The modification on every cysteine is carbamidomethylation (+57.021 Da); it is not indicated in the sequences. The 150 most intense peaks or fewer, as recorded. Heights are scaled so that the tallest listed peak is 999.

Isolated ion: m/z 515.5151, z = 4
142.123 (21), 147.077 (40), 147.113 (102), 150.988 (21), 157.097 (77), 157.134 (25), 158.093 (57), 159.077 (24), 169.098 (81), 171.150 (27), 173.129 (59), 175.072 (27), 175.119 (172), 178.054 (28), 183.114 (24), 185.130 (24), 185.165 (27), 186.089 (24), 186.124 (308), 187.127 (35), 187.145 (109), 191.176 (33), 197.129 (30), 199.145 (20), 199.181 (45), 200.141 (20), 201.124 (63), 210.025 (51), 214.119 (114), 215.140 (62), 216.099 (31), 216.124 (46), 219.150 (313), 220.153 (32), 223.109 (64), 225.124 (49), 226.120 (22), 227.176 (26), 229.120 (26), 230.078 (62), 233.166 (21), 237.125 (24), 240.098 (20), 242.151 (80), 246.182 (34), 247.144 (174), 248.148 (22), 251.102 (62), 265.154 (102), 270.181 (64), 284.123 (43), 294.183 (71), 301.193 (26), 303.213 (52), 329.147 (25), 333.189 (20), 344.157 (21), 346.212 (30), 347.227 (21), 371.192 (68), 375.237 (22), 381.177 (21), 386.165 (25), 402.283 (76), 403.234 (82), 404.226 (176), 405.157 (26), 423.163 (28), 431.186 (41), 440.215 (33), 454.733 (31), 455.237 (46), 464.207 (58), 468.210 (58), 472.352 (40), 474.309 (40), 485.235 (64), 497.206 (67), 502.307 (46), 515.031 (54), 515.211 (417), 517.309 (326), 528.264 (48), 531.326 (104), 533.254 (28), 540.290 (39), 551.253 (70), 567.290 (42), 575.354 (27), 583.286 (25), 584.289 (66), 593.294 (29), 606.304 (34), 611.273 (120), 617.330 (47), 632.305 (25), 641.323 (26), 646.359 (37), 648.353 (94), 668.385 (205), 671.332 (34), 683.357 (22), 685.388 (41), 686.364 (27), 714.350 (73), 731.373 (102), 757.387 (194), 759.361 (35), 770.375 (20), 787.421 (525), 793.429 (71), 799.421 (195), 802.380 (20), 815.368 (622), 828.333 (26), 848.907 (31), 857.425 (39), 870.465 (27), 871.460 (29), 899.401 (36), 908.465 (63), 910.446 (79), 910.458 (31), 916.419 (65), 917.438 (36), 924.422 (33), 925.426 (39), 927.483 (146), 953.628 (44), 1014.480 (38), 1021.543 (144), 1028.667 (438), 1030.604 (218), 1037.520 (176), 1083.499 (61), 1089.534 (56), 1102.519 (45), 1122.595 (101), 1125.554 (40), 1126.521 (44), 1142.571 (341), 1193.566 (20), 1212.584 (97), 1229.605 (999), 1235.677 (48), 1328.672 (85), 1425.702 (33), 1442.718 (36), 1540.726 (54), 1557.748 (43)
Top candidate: FVVGVDNVSSQQMHEVRK
P(correct): 99%
Elemental formula: C88H143N27O28S | Calculated monoisotopic mass: 2058.0317 Da | Error: -0.2 ppm | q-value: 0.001 | Protein: Large ribosomal subunit protein uL10 (RPP0, P05317) | Protein's organism: Saccharomyces cerevisiae | Measured neutral mass: 2058.031 Da | Termini: one end was not made by the enzyme | Order not shown by the fragments: F1-V2, S10-Q11
What each peak is: 147.113 is y1 | 219.150 is a2 | 220.153 is a2 isotope | 247.144 is b2 | 248.148 is b2 isotope | 303.213 is y2 | 329.147 is internal VDN | 344.157 is internal SQQ | 346.212 is b3 | 371.192 is internal VGVD | 375.237 is a4 | 386.165 is internal GVDN | 402.283 is y3 | 403.234 is b4 | 431.186 is internal SSQQ | 455.237 is y7-H2O²⁺ | 474.309 is a5 | 502.307 is b5 | 531.326 is y4 | 606.304 is y10-H2O²⁺ | 617.330 is b6 | 668.385 is y5 | 714.350 is b7-NH3 | 731.373 is b7 | 770.375 is y13-H2O²⁺ | 799.421 is y6 | 848.907 is y15-NH3²⁺ | 857.425 is y15²⁺ | 910.458 is y7-NH3 | 927.483 is y7 | 1125.554 is y9-NH3 | 1142.571 is y9 | 1212.584 is y10-NH3 | 1229.605 is y10 | 1328.672 is y11 | 1425.702 is y12-NH3 | 1442.718 is y12 | 1540.726 is y13-NH3 | 1557.748 is y13

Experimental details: The study's record names Chlamydomonas reinhardtii and Saccharomyces cerevisiae. Conditions of this sample: material: cell lysate; medium: full medium with 2% glucose; extract: GFP-Trap co-immunoprecipitation, on-bead tryptic digest. The proteins had been digested by trypsin. Instrument for these spectra: Q Exactive HF. The software merged each recognised isotope cluster into one peak at charge 1.